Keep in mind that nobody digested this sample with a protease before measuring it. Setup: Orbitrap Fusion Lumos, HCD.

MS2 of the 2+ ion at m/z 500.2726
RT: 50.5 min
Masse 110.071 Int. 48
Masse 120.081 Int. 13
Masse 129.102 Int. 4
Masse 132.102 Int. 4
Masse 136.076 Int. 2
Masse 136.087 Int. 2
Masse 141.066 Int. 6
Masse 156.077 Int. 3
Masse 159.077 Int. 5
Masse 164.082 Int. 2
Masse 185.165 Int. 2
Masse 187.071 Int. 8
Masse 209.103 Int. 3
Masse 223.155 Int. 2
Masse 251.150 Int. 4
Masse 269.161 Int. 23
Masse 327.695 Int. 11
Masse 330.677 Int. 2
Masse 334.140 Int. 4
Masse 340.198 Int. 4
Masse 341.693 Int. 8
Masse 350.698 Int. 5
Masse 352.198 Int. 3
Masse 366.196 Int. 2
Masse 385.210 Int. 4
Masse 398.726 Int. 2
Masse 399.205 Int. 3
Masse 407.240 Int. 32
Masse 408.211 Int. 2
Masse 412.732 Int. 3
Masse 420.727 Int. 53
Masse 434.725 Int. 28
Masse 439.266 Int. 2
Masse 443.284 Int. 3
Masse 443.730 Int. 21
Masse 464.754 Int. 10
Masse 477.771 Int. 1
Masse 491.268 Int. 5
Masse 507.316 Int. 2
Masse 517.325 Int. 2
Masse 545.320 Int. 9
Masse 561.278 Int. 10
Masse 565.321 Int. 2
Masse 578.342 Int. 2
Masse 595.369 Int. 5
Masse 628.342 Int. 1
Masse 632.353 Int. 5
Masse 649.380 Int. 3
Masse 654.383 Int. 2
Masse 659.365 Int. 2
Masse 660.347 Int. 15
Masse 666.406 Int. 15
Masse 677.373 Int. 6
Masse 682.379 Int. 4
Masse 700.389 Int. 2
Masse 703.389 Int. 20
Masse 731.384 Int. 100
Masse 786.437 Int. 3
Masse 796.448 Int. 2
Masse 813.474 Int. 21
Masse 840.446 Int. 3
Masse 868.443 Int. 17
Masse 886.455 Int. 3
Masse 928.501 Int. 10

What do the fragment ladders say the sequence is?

Precursor record: m/z 500.2726 | charge 2+ | neutral mass 998.531 Da.

Here is the y series, read from the C-terminus and starting from water plus a proton (19.018):
y1 132.102: +113.084 = L/I
y2 269.161: +137.059 = H
y3 340.198: +71.037 = A
y4 439.266: +99.068 = V
y5 595.369: +156.103 = R
y6 666.406: +71.037 = A
y7 813.474: +147.068 = F
y8 928.501: +115.027 = D
MH+ exceeds the last y ion by 71.04, corresponding to A

b series, N-terminal residue first, counted from a proton (1.007):
b? 187.071: +186.064 = a gap consistent with W, or A + D, or E + G
b? 334.140: +147.069 = F
b? 561.278: +227.138 = a gap consistent with A + R, or L/I + N, or Q + V
b? 660.347: +99.069 = V
b? 731.384: +71.037 = A
b? 868.443: +137.059 = H
From: last b ion; to: whole peptide (MH+ - H2O); difference: 113.08 = L/I

Peptide: ADFARVAHL | calculated mass: 998.530 Da. Note that the steps do not separate L from I.

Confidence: high, 99%
Fragment matches: 110.071 H immonium, 120.081 F immonium, 132.102 y_1+, 159.077 a_2+, 187.071 b_2+, 209.103 internal-AH, 251.150 y_2-H2O+, 269.161 y_2+, 330.677 b_6++, 334.140 b_3+, 340.198 y_3+, 366.196 b_7++, 398.726 y_7-NH3++, 407.240 y_7++, 434.725 b_8++, 439.266 y_4+, 464.754 y_8++, 491.268 precursor-H2O++, 561.278 b_5+, 578.342 y_5-NH3+, 595.369 y_5+, 632.353 a_6+, 649.380 y_6-NH3+, 660.347 b_6+, 666.406 y_6+, 703.389 a_7+, 731.384 b_7+, 796.448 y_7-NH3+, 813.474 y_7+, 840.446 a_8+, 868.443 b_8+, 928.501 y_8+